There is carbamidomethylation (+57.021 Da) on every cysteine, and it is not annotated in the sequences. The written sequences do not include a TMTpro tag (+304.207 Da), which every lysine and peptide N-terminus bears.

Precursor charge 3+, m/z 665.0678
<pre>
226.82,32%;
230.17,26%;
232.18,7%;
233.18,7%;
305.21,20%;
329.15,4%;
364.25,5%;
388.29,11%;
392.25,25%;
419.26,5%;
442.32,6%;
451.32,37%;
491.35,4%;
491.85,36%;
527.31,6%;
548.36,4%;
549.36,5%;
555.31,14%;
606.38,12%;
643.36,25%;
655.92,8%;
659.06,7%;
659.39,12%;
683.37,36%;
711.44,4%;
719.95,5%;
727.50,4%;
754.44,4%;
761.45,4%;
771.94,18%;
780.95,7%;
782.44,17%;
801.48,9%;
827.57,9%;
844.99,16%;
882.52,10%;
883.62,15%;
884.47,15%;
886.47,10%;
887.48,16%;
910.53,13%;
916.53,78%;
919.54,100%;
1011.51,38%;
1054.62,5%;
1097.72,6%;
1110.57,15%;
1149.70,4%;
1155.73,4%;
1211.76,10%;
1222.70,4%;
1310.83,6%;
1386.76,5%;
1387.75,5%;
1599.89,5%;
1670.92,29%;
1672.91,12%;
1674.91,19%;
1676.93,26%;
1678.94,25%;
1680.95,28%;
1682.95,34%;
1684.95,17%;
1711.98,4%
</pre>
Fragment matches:
451.32,y1 +K
883.62,y2 +K
442.32,y2++
491.85,y3++ +V
1097.72,y4 +D
549.36,y4++
1211.76,y5 +N
606.38,y5++
1310.83,y6 +V
655.92,y6++
719.95,y7++ +Q
801.48,y8++ +Y
392.25,b1 +S
555.31,b2 +Y
683.37,b3 +Q
782.44,b4 +V
1011.51,b6 +ND
1110.57,b7 +V
771.94,b8++ +K
711.44,y7-NH3++
364.25,a1
527.31,a2
754.44,a4
659.06,precursor-H2O+++
659.39,precursor-NH3+++
329.15,int. VND
761.45,int. NDVK
305.21,cleaved tag
Shortlist:
* SYQVNDVKK (0.99)
Chemical formula: C71[13C]21H152N16[15N]6O25
Calculated mass: 1992.1826 Da
Precursor error: -0.5 ppm
Share of listed intensity explained: 38%
Cleavages seen: 8 of 8
Taxon: Bdellovibrio bacteriovorus

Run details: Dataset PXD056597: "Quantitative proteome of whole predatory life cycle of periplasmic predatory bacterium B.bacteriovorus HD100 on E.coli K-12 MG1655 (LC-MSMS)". Derived from Bdellovibrio bacteriovorus HD100. Protein cleavage by trypsin. The mass spectrometer was Orbitrap Fusion Lumos.